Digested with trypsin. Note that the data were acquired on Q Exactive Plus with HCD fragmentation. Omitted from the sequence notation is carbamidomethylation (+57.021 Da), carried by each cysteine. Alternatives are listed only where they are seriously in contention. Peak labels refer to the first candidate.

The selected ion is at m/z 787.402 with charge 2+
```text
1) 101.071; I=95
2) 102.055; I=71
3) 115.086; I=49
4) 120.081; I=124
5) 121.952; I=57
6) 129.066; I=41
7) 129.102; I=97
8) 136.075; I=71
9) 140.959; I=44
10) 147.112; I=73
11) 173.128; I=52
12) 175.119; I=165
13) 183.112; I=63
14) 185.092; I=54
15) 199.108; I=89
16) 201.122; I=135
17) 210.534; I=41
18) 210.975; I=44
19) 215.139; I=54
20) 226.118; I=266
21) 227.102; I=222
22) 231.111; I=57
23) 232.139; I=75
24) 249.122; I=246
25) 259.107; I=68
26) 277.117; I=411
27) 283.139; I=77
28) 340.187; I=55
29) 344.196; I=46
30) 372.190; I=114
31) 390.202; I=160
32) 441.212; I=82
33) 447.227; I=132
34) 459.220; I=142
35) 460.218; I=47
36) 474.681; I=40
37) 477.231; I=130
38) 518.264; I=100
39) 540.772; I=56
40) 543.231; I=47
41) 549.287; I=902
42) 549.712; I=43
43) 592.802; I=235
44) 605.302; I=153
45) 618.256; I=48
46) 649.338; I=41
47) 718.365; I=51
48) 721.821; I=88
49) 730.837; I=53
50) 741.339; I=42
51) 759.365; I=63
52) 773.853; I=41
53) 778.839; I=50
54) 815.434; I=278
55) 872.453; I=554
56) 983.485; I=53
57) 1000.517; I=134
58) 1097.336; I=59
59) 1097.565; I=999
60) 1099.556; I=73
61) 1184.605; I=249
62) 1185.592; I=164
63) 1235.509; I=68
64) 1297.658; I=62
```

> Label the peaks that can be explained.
{"y1": 175.119, "y2": 232.139, "y4": 447.227, "y5": 518.264, "y6": 605.302, "y8": 815.434, "y9": 872.453, "y10": 1000.517, "y11": 1097.565, "y11(2+)": 549.287, "y12": 1184.605, "y12(2+)": 592.802, "y13(2+)": 649.338, "b2": 277.117, "b3": 390.202, "b4": 477.231, "b7": 759.365, "y10-NH3": 983.485, "y11-NH3(2+)": 540.772, "b2-H2O": 259.107, "b3-H2O": 372.190, "b4-H2O": 459.220, "a1": 102.055, "a2": 249.122, "internal LS-CO": 173.128, "internal LS-H2O": 183.112, "internal SP": 185.092, "internal LS": 201.122, "internal PQ": 226.118, "internal PQG": 283.139, "imm. Q": 101.071, "imm. F": 120.081}

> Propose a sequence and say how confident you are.
EFLSPQGPLSASQGR [high]

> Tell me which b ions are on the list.
b2, b3, b4 and b7.

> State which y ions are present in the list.
y1, y2, y4, y5, y6, y8, y9, y10, y11, y12 and y13.